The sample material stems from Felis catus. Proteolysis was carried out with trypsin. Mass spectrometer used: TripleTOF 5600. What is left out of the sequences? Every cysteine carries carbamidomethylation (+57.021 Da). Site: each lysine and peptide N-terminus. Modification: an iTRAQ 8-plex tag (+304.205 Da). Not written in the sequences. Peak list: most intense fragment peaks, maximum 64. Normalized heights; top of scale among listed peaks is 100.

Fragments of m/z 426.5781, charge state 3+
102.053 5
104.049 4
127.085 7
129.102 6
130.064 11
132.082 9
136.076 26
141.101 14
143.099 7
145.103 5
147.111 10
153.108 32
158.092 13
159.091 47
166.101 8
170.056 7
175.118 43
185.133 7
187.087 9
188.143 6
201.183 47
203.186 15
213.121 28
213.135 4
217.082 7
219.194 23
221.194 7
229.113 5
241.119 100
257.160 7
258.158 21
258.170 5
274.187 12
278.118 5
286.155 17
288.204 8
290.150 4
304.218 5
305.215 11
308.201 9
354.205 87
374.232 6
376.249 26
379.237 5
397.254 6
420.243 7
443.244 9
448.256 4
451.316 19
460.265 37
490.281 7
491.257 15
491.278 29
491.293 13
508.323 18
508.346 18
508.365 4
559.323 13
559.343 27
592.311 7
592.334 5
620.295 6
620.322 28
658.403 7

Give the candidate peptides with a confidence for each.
{"ADEVVWVR": "99%"}

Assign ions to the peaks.
- 158.092: y1-17
- 159.091: imm. W
- 175.118: y1
- 257.160: y2-17
- 274.187: y2
- 305.215: cleaved tag
- 376.249: b1
- 443.244: y3-17
- 460.265: y3
- 491.278: b2
- 559.343: y4
- 592.334: a3
- 620.322: b3
- 658.403: y5